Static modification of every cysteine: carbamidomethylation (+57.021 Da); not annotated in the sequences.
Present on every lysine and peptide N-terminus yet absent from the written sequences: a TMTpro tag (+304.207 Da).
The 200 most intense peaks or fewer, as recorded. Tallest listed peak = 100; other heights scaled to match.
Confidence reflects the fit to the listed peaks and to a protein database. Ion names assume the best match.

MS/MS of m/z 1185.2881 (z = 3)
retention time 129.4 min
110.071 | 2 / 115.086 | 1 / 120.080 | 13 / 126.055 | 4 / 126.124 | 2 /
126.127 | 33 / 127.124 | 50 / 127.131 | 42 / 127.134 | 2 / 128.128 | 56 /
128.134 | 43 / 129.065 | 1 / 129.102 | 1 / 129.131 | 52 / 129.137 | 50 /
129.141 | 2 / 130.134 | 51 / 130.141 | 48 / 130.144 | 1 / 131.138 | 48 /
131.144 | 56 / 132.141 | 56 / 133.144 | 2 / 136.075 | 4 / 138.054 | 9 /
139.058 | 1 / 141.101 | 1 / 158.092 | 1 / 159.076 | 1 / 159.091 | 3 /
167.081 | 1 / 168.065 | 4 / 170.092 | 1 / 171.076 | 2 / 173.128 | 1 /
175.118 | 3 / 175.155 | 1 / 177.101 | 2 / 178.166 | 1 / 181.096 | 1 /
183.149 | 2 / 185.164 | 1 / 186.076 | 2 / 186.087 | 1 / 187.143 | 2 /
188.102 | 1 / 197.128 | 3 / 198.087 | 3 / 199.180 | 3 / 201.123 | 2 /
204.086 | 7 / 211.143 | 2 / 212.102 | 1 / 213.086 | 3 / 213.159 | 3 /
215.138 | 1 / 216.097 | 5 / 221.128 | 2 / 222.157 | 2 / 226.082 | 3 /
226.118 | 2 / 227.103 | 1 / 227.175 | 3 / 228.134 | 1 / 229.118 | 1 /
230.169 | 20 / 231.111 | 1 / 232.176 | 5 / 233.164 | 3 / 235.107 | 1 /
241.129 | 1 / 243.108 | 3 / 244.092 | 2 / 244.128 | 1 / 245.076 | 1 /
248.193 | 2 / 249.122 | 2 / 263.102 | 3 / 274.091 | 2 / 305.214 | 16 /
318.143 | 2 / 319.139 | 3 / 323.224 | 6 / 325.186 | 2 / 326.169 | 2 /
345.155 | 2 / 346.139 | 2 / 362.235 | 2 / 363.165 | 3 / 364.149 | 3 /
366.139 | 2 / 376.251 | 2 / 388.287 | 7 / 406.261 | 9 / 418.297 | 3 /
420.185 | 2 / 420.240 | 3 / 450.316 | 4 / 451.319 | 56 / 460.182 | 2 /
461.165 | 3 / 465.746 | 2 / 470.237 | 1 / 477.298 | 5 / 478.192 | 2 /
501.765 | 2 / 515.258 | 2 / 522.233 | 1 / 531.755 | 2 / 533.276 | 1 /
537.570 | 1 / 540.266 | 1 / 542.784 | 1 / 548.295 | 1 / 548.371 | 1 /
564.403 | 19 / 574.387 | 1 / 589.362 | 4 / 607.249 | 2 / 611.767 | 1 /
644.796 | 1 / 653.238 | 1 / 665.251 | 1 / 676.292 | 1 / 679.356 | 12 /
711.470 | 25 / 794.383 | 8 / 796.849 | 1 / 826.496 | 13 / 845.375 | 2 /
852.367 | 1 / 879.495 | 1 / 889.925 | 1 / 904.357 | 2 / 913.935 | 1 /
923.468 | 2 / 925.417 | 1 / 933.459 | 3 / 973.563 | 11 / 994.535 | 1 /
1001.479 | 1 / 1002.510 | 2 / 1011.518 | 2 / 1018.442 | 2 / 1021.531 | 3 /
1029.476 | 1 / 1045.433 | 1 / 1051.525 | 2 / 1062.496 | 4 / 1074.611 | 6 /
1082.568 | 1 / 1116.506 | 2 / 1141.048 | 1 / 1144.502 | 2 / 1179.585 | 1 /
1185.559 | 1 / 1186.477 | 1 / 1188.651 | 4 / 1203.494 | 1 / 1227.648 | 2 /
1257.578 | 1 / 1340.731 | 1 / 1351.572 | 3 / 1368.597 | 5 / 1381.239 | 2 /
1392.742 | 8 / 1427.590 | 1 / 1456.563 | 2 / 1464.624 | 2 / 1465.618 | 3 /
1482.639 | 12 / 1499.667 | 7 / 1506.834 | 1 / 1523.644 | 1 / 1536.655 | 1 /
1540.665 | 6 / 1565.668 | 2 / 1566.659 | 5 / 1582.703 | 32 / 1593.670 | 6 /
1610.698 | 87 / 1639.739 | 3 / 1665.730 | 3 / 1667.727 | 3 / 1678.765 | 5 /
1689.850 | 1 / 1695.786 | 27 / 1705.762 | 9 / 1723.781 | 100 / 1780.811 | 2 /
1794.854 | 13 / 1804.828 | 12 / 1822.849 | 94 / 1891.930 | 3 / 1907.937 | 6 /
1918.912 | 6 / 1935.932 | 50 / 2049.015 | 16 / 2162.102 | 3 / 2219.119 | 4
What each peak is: 120.080 Imm-F, 126.124 reporter ion, 126.127 reporter ion, 127.124 reporter ion, 127.131 reporter ion, 127.134 reporter ion, 128.128 reporter ion, 128.134 reporter ion, 129.131 reporter ion, 129.137 reporter ion, 129.141 reporter ion, 130.134 reporter ion, 130.141 reporter ion, 130.144 reporter ion, 131.138 reporter ion, 131.144 reporter ion, 132.141 reporter ion, 133.144 reporter ion, 159.076 AS internal, 185.164 LV-CO internal, 188.102 NT-CO internal, 198.087 NT-H2O internal, 199.180 LL-CO internal, 213.159 LV internal, 216.097 NT internal, 221.128 TF-CO internal, 226.082 EN-H2O internal, 227.175 LL internal, 231.111 TF-H2O internal, 235.107 FD-CO internal, 243.108 NQ internal, 244.092 EN internal, 249.122 TF internal, 263.102 FD internal, 305.214 whole tag, 319.139 GFN internal, 345.155 FNT-H2O internal, 346.139 TFD-H2O internal, 363.165 FNT internal, 364.149 TFD internal, 406.261 b1, 420.185 GFNT internal, 451.319 y1, 477.298 b2, 478.192 NTFD internal, 531.755 b7-NH3++, 540.266 b7++, 564.403 y2, 611.767 b8-NH3++, 676.292 b9-NH3++, 679.356 b4, 711.470 y3, 794.383 b5, 796.849 b11-H2O++, 826.496 y4, 933.459 b6-NH3, 973.563 y5, 1062.496 b7-NH3, 1074.611 y6, 1188.651 y7, 1351.572 b9-NH3, 1368.597 b9, 1392.742 y9, 1464.624 b10-H2O, 1465.618 b10-NH3, 1482.639 b10, 1582.703 a11, 1593.670 b11-NH3, 1610.698 b11, 1695.786 a12, 1705.762 b12-H2O, 1723.781 b12, 1794.854 a13, 1804.828 b13-H2O, 1822.849 b13, 1907.937 a14, 1918.912 b14-NH3, 1935.932 b14, 2049.015 b15, 2162.102 b16, 2219.119 b17
Rank 1: TASDDRECENQLVLLLGFNTFDFIK
Reliability: 99%
Alternatives: none
Elemental formula: C146[13C]14H251N35[15N]4O49S; Calculated monoisotopic mass: 3552.8420 Da; Backbone bonds with an ion: 21 of 24; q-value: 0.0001; Organism: Mus musculus

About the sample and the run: Source organism: Mus musculus. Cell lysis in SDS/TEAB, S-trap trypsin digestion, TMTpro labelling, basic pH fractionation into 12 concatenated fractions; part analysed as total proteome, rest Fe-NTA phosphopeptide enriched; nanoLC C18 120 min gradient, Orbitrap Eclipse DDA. Conditions of this sample: material: chondrocytes; extract: total protein (unenriched); fraction: 11. Enzymatic digestion was performed using trypsin.